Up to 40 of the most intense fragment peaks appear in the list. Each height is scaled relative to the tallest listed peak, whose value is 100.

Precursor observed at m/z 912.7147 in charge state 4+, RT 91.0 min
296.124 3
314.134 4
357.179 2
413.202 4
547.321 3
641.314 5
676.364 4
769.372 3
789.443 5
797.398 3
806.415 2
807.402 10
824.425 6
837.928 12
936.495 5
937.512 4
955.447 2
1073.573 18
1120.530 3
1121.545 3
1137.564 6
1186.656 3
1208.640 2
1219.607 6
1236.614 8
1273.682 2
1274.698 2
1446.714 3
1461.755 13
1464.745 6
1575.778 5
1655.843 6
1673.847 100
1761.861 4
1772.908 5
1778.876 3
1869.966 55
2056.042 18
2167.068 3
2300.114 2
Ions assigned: y(5) = 547.321, y(6) = 676.364, y(7) = 789.443, y(9) = 1073.573, y(10) = 1186.656, y(11) = 1273.682, y(13) = 1461.755, y(15) = 1673.847, y(16) = 1772.908, y(17) = 1869.966, y(18) = 2056.042, b(7) = 824.425, b(10) = 1137.564, b(11) = 1236.614, b(13) = 1464.745, b(15) = 1778.876, y(15)-H2O = 1655.843, y(19)-NH3 = 2167.068, b(7)-H2O = 806.415, b(7)-NH3 = 807.402, b(10)-NH3 = 1120.530, b(11)-NH3 = 1219.607, b(13)-H2O = 1446.714, b(14)-NH3 = 1575.778, b(15)-NH3 = 1761.861, int(PSE-H2O) = 296.124, int(PSE) = 314.134, int(LDQ) = 357.179, int(PSEV) = 413.202, int(PSEVLD) = 641.314
Rank 1: QNNEKPIPSEVLDQWPVPDTSSIHFIESLTAR
Chance of being right: 0.90
Modifications: none | Calculated monoisotopic mass: 3646.8267 Da | Precursor mass error: +0.8 ppm | Share of listed intensity explained: 89% | Bonds covered: 15 of 31 | Observed mass: 3646.830 Da

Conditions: Organism(s): Sordaria macrospora. Experimental condition: strain: R19027 (wild type); genotype: wild type; genome: PRJNA391581; material: mycelium; time: 7 days; medium: BMM liquid medium; method: trypsin digestion, pH 8. Enzymatic digestion was performed using trypsin.